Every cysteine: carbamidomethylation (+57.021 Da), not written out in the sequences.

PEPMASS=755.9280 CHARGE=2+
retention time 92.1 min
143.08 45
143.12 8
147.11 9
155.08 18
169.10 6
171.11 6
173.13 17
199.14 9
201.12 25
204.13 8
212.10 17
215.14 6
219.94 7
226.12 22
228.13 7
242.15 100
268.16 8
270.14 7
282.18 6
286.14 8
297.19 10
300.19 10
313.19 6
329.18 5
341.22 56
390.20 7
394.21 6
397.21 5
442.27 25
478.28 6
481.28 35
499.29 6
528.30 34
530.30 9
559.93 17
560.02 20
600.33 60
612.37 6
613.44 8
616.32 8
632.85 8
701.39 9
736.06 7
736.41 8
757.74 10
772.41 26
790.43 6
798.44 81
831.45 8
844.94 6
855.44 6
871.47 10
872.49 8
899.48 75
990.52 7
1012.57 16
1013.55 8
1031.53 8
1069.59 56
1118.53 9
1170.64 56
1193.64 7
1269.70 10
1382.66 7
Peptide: [Carbamyl]-VVVTGITPTPLGEGK (high, 99%)
Chemical formula: C67H115N17O22 | Monoisotopic mass: 1509.8403 Da | Error: +0.8 ppm | Species: Homo sapiens | Order not shown by the fragments: P10-L11, G12-E13
Peaks accounted for:
- b_2, 242.15
- y_8, 798.44
- y_9, 899.48
- y_6, 600.33
- y_11, 1069.59
- b_3, 341.22
- y_12, 1170.64
- b_1, 143.08
- b_5-H2O, 481.28
- b_4, 442.27
- internal VT, 201.12
- internal VT-CO, 173.13
- y_10, 1012.57
- internal VVT, 300.19
- y_13, 1269.70
- y_7, 701.39
- internal VV, 199.14
- y_1, 147.11
- internal PLG, 268.16
- y_2, 204.13
- internal GI-CO, 143.12
- y_4, 390.20
- internal IT, 215.14
- b_5, 499.29
- internal VVT-H2O, 282.18
- b_6, 612.37
- internal GI, 171.11
- internal TPTP, 397.21

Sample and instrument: Sample from Homo sapiens. Sample conditions: strain: NB4; material: cells; medium: RPMI-1640; method: label-free nanoLC-MS/MS, Q Exactive, Top10 HCD. Note that fragmentation was by HCD.